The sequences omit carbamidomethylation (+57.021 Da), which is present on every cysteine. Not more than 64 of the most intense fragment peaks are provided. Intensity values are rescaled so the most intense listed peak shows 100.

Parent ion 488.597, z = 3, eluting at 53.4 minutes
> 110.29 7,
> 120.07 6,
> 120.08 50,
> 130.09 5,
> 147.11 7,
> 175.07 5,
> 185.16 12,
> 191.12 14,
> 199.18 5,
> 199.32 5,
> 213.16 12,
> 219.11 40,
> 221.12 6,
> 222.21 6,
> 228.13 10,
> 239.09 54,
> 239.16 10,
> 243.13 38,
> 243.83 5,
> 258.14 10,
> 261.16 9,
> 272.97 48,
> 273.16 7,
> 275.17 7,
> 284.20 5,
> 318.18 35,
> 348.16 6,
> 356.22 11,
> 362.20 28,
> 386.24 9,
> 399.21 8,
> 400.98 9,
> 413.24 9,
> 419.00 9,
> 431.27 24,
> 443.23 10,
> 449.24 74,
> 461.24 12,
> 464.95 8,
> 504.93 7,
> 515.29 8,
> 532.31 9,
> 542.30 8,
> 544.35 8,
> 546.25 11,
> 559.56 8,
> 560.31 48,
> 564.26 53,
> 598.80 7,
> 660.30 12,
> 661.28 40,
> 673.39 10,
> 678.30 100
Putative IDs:
* FAVLEILNN(deam)SSQK (98%)
Modified residues: deamidation on N9 | Molecular formula: C65H106N16O22 | Calculated monoisotopic mass: 1462.7668 Da | Explained intensity: 70% | Bonds covered: 11 of 12 | Protein: Clarin-3 (CLRN3, Q8NCR9) | Organism: Homo sapiens | Observed mass: 1462.769 Da | Residues the ladder does not order: F1-A2
Assignments: 120.08 [imm F], 130.09 [y1-17], 147.11 [y1], 175.07 [internal SS], 185.16 [internal VL-28], 191.12 [a2], 213.16 [internal VL], 219.11 [b2], 228.13 [internal LN], 243.13 [internal LE], 258.14 [y2-17], 275.17 [y2], 284.20 [internal AVL], 318.18 [b3], 362.20 [y3], 413.24 [internal AVLE], 431.27 [b4], 449.24 [y4], 532.31 [a5], 542.30 [b5-18], 546.25 [y5-18], 560.31 [b5], 564.26 [y5], 660.30 [y6-18], 661.28 [y6-17], 673.39 [b6], 678.30 [y6]

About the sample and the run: Species sampled: Homo sapiens. Digestion: trypsin. The spectra were recorded with HCD fragmentation.